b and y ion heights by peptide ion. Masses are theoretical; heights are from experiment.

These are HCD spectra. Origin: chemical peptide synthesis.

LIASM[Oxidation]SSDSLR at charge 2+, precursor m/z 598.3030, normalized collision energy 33
  (175.119 7.8) <y_1>
  (227.175 65.9) <b_2>
  (288.203 2.5) <y_2>
  (298.213 11.2) <b_3>
  (375.235 20.0) <y_3>
  (385.245 1.8) <b_4>
  (406.184 9.8) <y_7++>
  (449.700 11.2) <y_8++>
  (485.219 4.9) <y_9++>
  (490.262 6.5) <y_4>
  (532.280 0.3) <b_5>
  (541.761 4.2) <y_10++>
  (577.294 17.7) <y_5>
  (664.326 52.7) <y_6>
  (811.361 17.8) <y_7>
  (898.393 41.1) <y_8>
  (969.431 100.0) <y_9>
  (1082.515 4.1) <y_10>

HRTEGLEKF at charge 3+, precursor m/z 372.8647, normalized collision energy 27
  (147.587 8.8) <b_2++>
  (166.086 100.0) <y_1>
  (198.111 2.9) <b_3++>
  (262.632 10.7) <b_4++>
  (268.658 1.6) <y_4++>
  (291.143 19.0) <b_5++>
  (294.181 14.4) <y_2>
  (347.685 44.9) <b_6++>
  (395.215 2.5) <b_3>
  (412.206 74.8) <b_7++>
  (412.213 74.8) <y_7++>
  (423.224 6.1) <y_3>
  (476.254 23.8) <b_8++>
  (490.264 7.1) <y_8++>
  (524.258 11.4) <b_4>
  (536.308 1.6) <y_4>
  (581.279 37.6) <b_5>
  (593.329 5.3) <y_5>
  (694.363 57.5) <b_6>
  (823.406 69.7) <b_7>
  (823.420 69.7) <y_7>

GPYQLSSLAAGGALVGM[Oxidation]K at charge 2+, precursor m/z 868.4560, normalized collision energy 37
  (147.113 12.5) <y_1>
  (155.081 100.0) <b_2>
  (294.148 13.0) <y_2>
  (318.145 49.1) <b_3>
  (351.170 56.2) <y_3>
  (446.203 32.5) <b_4>
  (450.238 29.6) <y_4>
  (559.287 10.2) <b_5>
  (563.322 14.5) <y_5>
  (634.359 3.6) <y_6>
  (691.381 5.7) <y_7>
  (748.402 20.0) <y_8>
  (819.439 14.5) <y_9>
  (890.476 16.8) <y_10>
  (1003.560 5.7) <y_11>
  (1090.593 6.2) <y_12>
  (1177.625 12.0) <y_13>
  (1290.709 4.9) <y_14>

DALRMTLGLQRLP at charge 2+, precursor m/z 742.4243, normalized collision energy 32
  (116.071 16.7) <y_1>
  (187.071 6.9) <b_2>
  (229.155 6.2) <y_2>
  (300.155 4.7) <b_3>
  (385.256 3.8) <y_3>
  (456.257 6.2) <b_4>
  (486.271 3.5) <b_9++>
  (513.314 2.2) <y_4>
  (626.398 3.1) <y_5>
  (628.351 44.5) <b_11++>
  (683.420 9.3) <y_6>
  (684.911 100.0) <y_12++>
  (688.345 2.3) <b_6>
  (796.504 7.3) <y_7>
  (801.429 5.1) <b_7>
  (858.450 6.6) <b_8>
  (897.552 3.5) <y_8>
  (971.534 7.0) <b_9>
  (1028.592 11.1) <y_9>
  (1099.593 2.8) <b_10>

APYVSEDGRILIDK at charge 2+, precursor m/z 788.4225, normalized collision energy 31
  (147.113 15.9) <y_1>
  (169.097 37.0) <b_2>
  (262.140 39.2) <y_2>
  (332.160 55.0) <b_3>
  (375.224 11.9) <y_3>
  (431.229 21.3) <b_4>
  (488.230 3.1) <b_9++>
  (488.308 5.7) <y_4>
  (518.261 2.4) <b_5>
  (544.772 7.6) <b_10++>
  (573.312 3.1) <y_10++>
  (601.314 2.5) <b_11++>
  (622.846 10.5) <y_11++>
  (657.856 1.6) <b_12++>
  (704.378 11.7) <y_12++>
  (715.370 9.7) <b_13++>
  (752.904 55.1) <y_13++>
  (814.515 25.2) <y_7>
  (929.541 13.9) <y_8>
  (975.453 4.7) <b_9>
  (1058.584 19.3) <y_9>
  (1088.537 6.7) <b_10>
  (1145.616 100.0) <y_10>
  (1201.621 16.7) <b_11>
  (1244.684 42.9) <y_11>
  (1314.705 14.3) <b_12>
  (1407.748 29.4) <y_12>
  (1429.732 10.6) <b_13>

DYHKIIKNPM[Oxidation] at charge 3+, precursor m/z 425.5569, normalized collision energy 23
  (166.053 40.9) <y_1>
  (263.106 34.6) <y_2>
  (329.171 20.8) <b_5++>
  (498.787 100.0) <y_8++>
  (505.244 55.0) <y_4>
  (506.782 41.1) <b_8++>
  (555.309 19.6) <b_9++>
  (618.328 50.8) <y_5>

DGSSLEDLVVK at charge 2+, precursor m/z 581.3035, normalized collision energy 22
  (147.113 44.3) <y_1>
  (173.056 22.1) <b_2>
  (246.181 30.2) <y_2>
  (260.088 54.3) <b_3>
  (345.250 14.4) <y_3>
  (347.120 16.7) <b_4>
  (451.763 10.8) <y_8++>
  (460.204 11.3) <b_5>
  (495.279 29.1) <y_9++>
  (523.790 11.7) <y_10++>
  (573.361 26.9) <y_5>
  (702.403 100.0) <y_6>
  (815.487 52.8) <y_7>
  (902.519 64.7) <y_8>
  (916.426 11.2) <b_9>
  (989.551 14.4) <y_9>

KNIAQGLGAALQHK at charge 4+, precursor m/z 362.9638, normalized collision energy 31
  (147.113 63.7) <y_1>
  (243.145 20.2) <b_2>
  (263.161 12.6) <y_4++>
  (284.172 74.1) <y_2>
  (298.679 56.0) <y_5++>
  (306.677 3.2) <b_6++>
  (334.198 28.3) <y_6++>
  (356.229 69.2) <b_3>
  (362.709 62.8) <y_7++>
  (412.230 31.4) <y_3>
  (419.251 3.4) <y_8++>
  (427.266 44.2) <b_4>
  (447.761 6.3) <y_9++>
  (525.314 56.8) <y_4>
  (596.352 100.0) <y_5>
  (612.346 13.4) <b_6>
  (667.389 14.8) <y_6>
  (724.410 48.5) <y_7>

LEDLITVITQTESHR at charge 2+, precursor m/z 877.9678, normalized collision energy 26
  (175.119 9.2) <y_1>
  (358.161 25.6) <b_3>
  (471.245 38.5) <b_4>
  (584.329 13.9) <b_5>
  (642.849 8.3) <y_11++>
  (756.904 15.4) <y_13++>
  (757.359 8.2) <y_6>
  (858.406 59.4) <y_7>
  (897.529 8.2) <b_8>
  (971.490 63.9) <y_8>
  (1070.559 34.8) <y_9>
  (1171.607 100.0) <y_10>
  (1284.691 30.3) <y_11>

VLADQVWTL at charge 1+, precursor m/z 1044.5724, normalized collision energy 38
  (132.102 2.6) <y_1>
  (213.160 100.0) <b_2>
  (233.150 8.2) <y_2>
  (284.197 27.5) <b_3>
  (399.224 41.4) <b_4>
  (419.229 3.1) <y_3>
  (527.282 39.2) <b_5>
  (626.351 6.9) <b_6>
  (812.430 3.4) <b_7>